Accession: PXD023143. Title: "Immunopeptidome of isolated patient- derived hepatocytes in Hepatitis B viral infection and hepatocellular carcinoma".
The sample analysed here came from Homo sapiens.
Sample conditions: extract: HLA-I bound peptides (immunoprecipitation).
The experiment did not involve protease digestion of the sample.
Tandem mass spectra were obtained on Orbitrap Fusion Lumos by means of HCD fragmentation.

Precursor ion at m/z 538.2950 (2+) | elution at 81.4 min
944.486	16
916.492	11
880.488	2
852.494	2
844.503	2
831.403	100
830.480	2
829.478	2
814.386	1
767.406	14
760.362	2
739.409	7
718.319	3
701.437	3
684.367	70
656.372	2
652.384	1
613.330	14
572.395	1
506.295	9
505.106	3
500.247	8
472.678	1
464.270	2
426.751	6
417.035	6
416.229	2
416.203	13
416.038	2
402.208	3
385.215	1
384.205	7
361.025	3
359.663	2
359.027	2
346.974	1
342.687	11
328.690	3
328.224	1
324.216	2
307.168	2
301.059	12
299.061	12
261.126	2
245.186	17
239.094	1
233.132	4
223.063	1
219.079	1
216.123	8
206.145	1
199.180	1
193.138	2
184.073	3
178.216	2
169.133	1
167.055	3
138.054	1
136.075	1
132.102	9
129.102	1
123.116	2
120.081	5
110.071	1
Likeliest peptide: DLRDM(ox)ALLL, probability 99%
Modifications: oxidation on M5; Molecular formula: C46H82N12O15S; Calculated mass: 1074.5743 Da; Mass error: +1.0 ppm; Explained intensity: 46%; Bond coverage: 5 of 8; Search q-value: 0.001; Source protein: Protein FAM217B (FAM217B, Q9NTX9); Precursor neutral mass: 1074.575 Da; Stretches of unproven order: D1-R3, M5-A6
Interpreted peaks: y1 132.102 | y2 245.186 | b3 385.215 | b4 500.247 | b6 718.319 | b6^2 359.663 | b7 831.403 | b7^2 416.203 | b8 944.486 | b7-CH4SO 767.406 | b8-CH4SO 880.488 | a8 916.492 | prec-CH4SO^2 506.295